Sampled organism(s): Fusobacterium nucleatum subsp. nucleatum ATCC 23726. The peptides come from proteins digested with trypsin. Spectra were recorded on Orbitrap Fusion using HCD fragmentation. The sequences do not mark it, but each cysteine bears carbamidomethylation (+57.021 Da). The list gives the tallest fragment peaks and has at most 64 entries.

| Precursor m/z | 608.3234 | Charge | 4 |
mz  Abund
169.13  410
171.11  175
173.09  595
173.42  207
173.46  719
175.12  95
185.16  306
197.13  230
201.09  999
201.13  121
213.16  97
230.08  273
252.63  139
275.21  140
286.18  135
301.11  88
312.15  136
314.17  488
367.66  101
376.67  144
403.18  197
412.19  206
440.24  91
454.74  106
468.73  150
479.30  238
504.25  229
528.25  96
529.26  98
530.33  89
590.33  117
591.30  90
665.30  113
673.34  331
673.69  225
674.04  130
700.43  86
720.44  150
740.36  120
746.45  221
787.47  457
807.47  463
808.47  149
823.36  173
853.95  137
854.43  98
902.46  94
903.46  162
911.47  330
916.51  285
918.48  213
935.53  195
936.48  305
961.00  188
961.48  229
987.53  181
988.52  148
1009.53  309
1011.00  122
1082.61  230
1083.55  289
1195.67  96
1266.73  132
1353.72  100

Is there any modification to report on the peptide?
None.

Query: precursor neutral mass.
M = (m/z − 1.00728) × 4 = 2429.264 Da.

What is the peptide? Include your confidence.
AEIVPVDSEHSALFQSLQGFKK - very high

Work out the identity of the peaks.
m/z 169.13: internal VP-CO
m/z 173.09: a2
m/z 197.13: internal VP
m/z 201.09: b2
m/z 201.13: internal SL
m/z 275.21: y2
m/z 286.18: a3
m/z 312.15: internal PVD
m/z 314.17: b3
m/z 479.30: y4
m/z 590.33: y5-NH3
m/z 673.34: y18(3+)
m/z 720.44: y6
m/z 807.47: y7
m/z 853.95: y15(2+)
m/z 902.46: y16-H2O(2+)
m/z 903.46: b17-H2O(2+)
m/z 911.47: y16(2+)
m/z 935.53: y8
m/z 961.00: y17(2+)
m/z 1009.53: y18(2+)
m/z 1082.61: y9
m/z 1195.67: y10
m/z 1266.73: y11

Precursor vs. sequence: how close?
theoretical_mz=608.3220; error=+2.2 ppm.